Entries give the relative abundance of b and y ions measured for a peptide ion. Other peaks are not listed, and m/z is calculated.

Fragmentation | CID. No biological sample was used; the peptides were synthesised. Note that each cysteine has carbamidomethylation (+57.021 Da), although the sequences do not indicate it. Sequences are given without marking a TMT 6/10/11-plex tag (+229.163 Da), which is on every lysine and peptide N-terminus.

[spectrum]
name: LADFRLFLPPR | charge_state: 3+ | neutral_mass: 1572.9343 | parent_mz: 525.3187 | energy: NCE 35
mz | I(rel) | Annotation
--- | --- | ---
742.461 | 67 | y6+
700.419 | 3 | b10++
676.387 | 1 | b4+
651.892 | 2 | b9++
629.377 | 27 | y5+
616.351 | 2 | y10++
603.366 | 13 | b8++
546.824 | 7 | b7++
529.318 | 100 | b3+
482.309 | 16 | y4+
473.290 | 1 | b6++
449.785 | 6 | y7++
416.748 | 6 | b5++
414.291 | 32 | b2+
371.734 | 2 | y6++
369.224 | 43 | y3+
343.254 | 24 | b1+
315.192 | 10 | y5++
272.172 | 3 | y2+
175.119 | 9 | y1+

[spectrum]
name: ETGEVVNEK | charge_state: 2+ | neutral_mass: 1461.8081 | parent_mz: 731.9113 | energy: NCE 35
mz | I(rel) | Annotation
--- | --- | ---
1104.610 | 76 | y8+
1087.547 | 59 | b8+
1003.562 | 46 | y7+
958.504 | 25 | b7+
946.541 | 13 | y6+
844.461 | 56 | b6+
817.498 | 68 | y5+
745.393 | 66 | b5+
646.325 | 100 | b4+
619.361 | 79 | y3+
552.809 | 4 | y8++
517.282 | 14 | b3+
505.318 | 30 | y2+
502.285 | 2 | y7++
473.774 | 6 | y6++
460.260 | 22 | b2+
376.276 | 81 | y1+
359.718 | 10 | y4++
359.213 | 50 | b1+

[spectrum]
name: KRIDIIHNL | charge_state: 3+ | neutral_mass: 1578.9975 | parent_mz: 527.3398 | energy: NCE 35
mz | I(rel) | Annotation
--- | --- | ---
724.959 | 8 | b8++
667.937 | 100 | b7++
609.372 | 5 | y5+
599.408 | 47 | b6++
542.866 | 10 | b5++
486.324 | 23 | b4++
383.204 | 5 | y3+
246.145 | 8 | y2+

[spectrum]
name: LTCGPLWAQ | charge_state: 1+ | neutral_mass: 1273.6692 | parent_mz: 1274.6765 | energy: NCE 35
mz | I(rel) | Annotation
--- | --- | ---
1128.607 | 100 | b8+
1057.570 | 70 | b7+
932.429 | 5 | y8+
871.491 | 37 | b6+
831.382 | 2 | y7+
758.407 | 4 | b5+
671.351 | 4 | y6+
661.354 | 9 | b4+
614.330 | 2 | y5+
604.333 | 9 | b3+
444.302 | 3 | b2+

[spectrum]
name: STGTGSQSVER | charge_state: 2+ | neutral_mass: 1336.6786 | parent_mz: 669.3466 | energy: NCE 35
mz | I(rel) | Annotation
--- | --- | ---
1163.574 | 100 | b10+
1034.532 | 39 | b9+
1021.491 | 54 | y10+
935.463 | 41 | b8+
920.443 | 50 | y9+
863.422 | 17 | y8+
848.431 | 43 | b7+
762.374 | 28 | y7+
720.373 | 26 | b6+
705.353 | 9 | y6+
633.341 | 30 | b5+
618.321 | 10 | y5+
576.319 | 25 | b4+
511.249 | 1 | y10++
490.262 | 17 | y4+
475.271 | 17 | b3+
460.725 | 1 | y9++
432.215 | 4 | y8++
418.250 | 16 | b2+
403.230 | 5 | y3+
317.202 | 29 | b1+
304.162 | 4 | y2+

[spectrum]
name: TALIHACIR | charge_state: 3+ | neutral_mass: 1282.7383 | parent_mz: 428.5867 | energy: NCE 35
mz | I(rel) | Annotation
--- | --- | ---
769.414 | 1 | y6+
656.330 | 31 | y5+
628.423 | 87 | b4+
555.321 | 2 | b8++
519.271 | 100 | y4+
515.339 | 56 | b3+
498.779 | 8 | b7++
448.234 | 24 | y3+
418.763 | 7 | b6++
402.255 | 8 | b2+
385.211 | 7 | y6++
383.245 | 34 | b5++
331.218 | 1 | b1+
328.668 | 74 | y5++
288.203 | 2 | y2+
175.119 | 3 | y1+

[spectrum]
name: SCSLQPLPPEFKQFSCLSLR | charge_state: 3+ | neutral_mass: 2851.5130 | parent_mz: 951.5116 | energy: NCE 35
mz | I(rel) | Annotation
--- | --- | ---
1837.983 | 8 | y13+
1740.930 | 3 | y12+
1514.835 | 1 | y10+
1367.767 | 1 | y9+
1339.708 | 8 | b19++
1338.693 | 3 | b10+
1268.666 | 3 | y19++
1239.650 | 2 | b17++
1209.650 | 3 | b9+
1188.651 | 3 | y18++
1183.108 | 1 | b16++
1145.135 | 2 | y17++
1103.093 | 2 | b15++
1088.593 | 3 | y16++
1059.577 | 2 | b14++
1024.564 | 28 | y15++
1015.544 | 25 | b7+
1010.509 | 5 | y8+
986.042 | 2 | b13++
976.037 | 2 | y14++
922.013 | 7 | b12++
919.495 | 100 | y13++
902.460 | 6 | b6+
882.450 | 4 | y7+
870.969 | 8 | y12++
822.443 | 3 | y11++
805.408 | 43 | b5+
757.921 | 16 | y10++
735.382 | 4 | y6+
684.387 | 2 | y9++
677.349 | 12 | b4+
648.350 | 1 | y5+
564.265 | 8 | b3+
488.319 | 1 | y4+
477.233 | 3 | b2+
317.202 | 2 | b1+

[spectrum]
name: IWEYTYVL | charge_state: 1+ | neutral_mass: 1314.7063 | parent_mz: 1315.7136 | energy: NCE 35
mz | I(rel) | Annotation
--- | --- | ---
1184.619 | 100 | b7+
1085.551 | 88 | b6+
973.467 | 2 | y7+
922.487 | 85 | b5+
821.440 | 69 | b4+
658.345 | 86 | y5+
529.334 | 26 | b2+
495.281 | 1 | y4+
394.234 | 1 | y3+

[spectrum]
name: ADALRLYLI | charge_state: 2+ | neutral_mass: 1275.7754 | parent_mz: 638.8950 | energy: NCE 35
mz | I(rel) | Annotation
--- | --- | ---
1032.604 | 6 | b7+
976.583 | 17 | y8+
861.556 | 94 | y7+
790.519 | 6 | y6+
756.457 | 3 | b5+
677.434 | 3 | y5+
600.355 | 17 | b4+
573.348 | 100 | b8++
516.806 | 54 | b7++
487.271 | 14 | b3+
435.274 | 9 | b6++
416.234 | 86 | b2+
378.732 | 34 | b5++
301.207 | 9 | b1+
245.186 | 6 | y2+

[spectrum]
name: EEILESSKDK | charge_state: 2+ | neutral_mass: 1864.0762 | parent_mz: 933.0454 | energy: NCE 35
mz | I(rel) | Annotation
--- | --- | ---
1506.878 | 12 | y9+
1489.815 | 100 | b9+
1377.835 | 21 | y8+
1374.788 | 9 | b8+
1264.751 | 40 | y7+
1151.667 | 34 | y6+
1022.625 | 74 | y5+
1017.530 | 4 | b7+
848.561 | 14 | y3+
843.466 | 72 | b5+
753.943 | 31 | y9++
745.411 | 83 | b9++
714.424 | 43 | b4+
689.421 | 20 | y8++
687.898 | 13 | b8++
632.879 | 8 | y7++
601.339 | 47 | b3+
576.337 | 5 | y6++
511.816 | 11 | y5++
491.303 | 8 | y2+
488.255 | 60 | b2+
376.276 | 71 | y1+
359.213 | 18 | b1+

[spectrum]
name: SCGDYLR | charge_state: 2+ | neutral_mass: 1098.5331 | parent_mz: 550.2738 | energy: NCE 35
mz | I(rel) | Annotation
--- | --- | ---
925.429 | 17 | b6+
812.345 | 21 | b5+
783.345 | 4 | y6+
649.281 | 100 | b4+
623.315 | 2 | y5+
534.254 | 4 | b3+
477.233 | 3 | b2+
451.266 | 92 | y3+
317.202 | 3 | b1+
288.203 | 2 | y2+
175.119 | 10 | y1+